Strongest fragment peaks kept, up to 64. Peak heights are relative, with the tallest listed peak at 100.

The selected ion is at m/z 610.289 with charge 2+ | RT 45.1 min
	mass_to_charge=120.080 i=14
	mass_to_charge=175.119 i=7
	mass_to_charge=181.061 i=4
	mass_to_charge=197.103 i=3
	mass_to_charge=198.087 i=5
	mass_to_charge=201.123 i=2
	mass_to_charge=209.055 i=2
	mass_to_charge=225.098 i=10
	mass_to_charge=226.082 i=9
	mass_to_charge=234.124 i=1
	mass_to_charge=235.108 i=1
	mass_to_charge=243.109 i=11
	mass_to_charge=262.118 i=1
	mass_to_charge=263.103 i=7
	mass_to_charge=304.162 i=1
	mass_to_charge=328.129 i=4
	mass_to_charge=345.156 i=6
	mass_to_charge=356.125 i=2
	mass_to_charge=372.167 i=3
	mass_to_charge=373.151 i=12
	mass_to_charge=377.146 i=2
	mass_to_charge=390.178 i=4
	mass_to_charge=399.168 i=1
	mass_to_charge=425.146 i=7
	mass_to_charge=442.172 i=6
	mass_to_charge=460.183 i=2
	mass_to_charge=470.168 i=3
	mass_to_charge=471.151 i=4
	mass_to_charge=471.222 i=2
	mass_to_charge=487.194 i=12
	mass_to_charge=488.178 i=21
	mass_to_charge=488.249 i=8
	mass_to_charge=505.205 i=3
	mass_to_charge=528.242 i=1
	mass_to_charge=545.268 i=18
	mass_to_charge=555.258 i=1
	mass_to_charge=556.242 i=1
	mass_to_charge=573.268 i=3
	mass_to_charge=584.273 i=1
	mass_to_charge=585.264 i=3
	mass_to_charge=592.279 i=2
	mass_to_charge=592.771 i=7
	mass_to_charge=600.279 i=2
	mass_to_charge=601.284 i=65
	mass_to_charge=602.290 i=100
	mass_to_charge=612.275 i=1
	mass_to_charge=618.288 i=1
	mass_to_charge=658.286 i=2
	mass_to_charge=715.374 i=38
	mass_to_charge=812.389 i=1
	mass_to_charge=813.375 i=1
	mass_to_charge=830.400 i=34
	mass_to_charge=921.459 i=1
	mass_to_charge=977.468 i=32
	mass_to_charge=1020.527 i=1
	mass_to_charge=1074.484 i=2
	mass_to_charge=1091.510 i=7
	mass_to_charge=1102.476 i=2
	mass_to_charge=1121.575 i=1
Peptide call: QNFDIGGPSER (99%)
Modifications: none
Backbone bonds with an ion: 9 of 10
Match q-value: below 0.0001
Observed mass: 1218.563 Da
Specificity: one end was not made by the enzyme
Residues the ladder does not order: P8-S9
Annotated peaks:
120.080  immonium F
175.119  y1
225.098  b2-H2O
226.082  b2-NH3
234.124  int. NF-CO
235.108  int. FD-CO
243.109  b2
262.118  int. NF
263.103  int. FD
304.162  y2
372.167  b3-H2O
373.151  b3-NH3
377.146  int. NFD
390.178  b3
471.222  y4-NH3
487.194  b4-H2O
488.178  b4-NH3
488.249  y4
505.205  b4
528.242  y5-NH3
545.268  y5
584.273  y6-H2O
585.264  y6-NH3
600.279  b5-H2O
601.284  precursor-H2O++
602.290  y6
618.288  b5
658.286  b6-NH3
715.374  y7
812.389  y8-H2O
813.375  y8-NH3
830.400  y8
977.468  y9
1074.484  y10-NH3
1091.510  y10

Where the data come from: Species listed for the study: Yarrowia lipolytica and Rhodotorula toruloides. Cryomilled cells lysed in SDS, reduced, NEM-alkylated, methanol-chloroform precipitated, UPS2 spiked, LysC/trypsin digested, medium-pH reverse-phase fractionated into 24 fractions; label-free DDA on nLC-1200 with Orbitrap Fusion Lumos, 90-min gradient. Conditions of this sample: strain: IFO0880; material: cells; method: label-free data-dependent acquisition, Orbitrap Fusion Lumos. Proteins were subjected to digestion with trypsin. MS/MS fragmentation: HCD.